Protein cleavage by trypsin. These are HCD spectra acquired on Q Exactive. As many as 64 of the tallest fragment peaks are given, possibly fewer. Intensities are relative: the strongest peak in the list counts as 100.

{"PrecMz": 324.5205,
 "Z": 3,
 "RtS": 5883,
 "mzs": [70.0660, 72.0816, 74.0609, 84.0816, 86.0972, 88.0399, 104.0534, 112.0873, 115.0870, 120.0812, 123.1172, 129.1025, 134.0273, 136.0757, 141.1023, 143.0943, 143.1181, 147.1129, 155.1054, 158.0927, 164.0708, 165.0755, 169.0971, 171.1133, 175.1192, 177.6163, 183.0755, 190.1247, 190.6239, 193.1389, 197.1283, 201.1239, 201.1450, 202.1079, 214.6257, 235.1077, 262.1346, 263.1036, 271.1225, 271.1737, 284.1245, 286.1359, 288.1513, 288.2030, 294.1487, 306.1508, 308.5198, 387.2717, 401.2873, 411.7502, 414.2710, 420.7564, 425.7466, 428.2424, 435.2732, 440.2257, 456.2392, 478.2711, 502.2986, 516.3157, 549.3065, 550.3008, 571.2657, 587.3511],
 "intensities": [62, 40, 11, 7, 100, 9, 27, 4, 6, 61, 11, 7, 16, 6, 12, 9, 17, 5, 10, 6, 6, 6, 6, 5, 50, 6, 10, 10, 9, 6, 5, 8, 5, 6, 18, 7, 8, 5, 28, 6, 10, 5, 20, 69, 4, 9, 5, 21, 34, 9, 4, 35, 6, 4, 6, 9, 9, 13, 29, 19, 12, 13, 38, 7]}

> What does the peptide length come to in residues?
Number of residues: 8.

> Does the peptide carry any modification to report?
None to report.

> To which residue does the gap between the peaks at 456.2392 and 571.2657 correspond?
Measured gap 115.0265 versus residue mass 115.0269: a match to aspartate (D).

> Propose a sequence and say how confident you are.
MRPADLIR
Confidence: confident, 99%
Other candidates: none in contention

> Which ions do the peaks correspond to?
70.0660 is imm P, 86.0972 is imm L/I, 88.0399 is imm D, 104.0534 is imm M, 112.0873 is imm R-NH3, 141.1023 is int(PA-CO), 158.0927 is y1-NH3, 169.0971 is int(PA), 175.1192 is y1, 201.1450 is y3++, 271.1225 is b2-NH3, 271.1737 is y2-NH3, 284.1245 is int(PAD), 286.1359 is b5++, 288.1513 is b2, 288.2030 is y2, 401.2873 is y3, 411.7502 is y7-H2O++, 420.7564 is y7++, 428.2424 is a4, 440.2257 is int(RPAD), 456.2392 is b4, 516.3157 is y4, 571.2657 is b5, 587.3511 is y5

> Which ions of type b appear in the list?
b2, b4 and b5.

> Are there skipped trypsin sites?
The peptide contains none.

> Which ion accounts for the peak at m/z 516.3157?
m/z 516.3157 is assigned as y4, that is, the last 4 residues (DLIR), charge 1+.

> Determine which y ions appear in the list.
y1, y2, y3, y4, y5 and y7.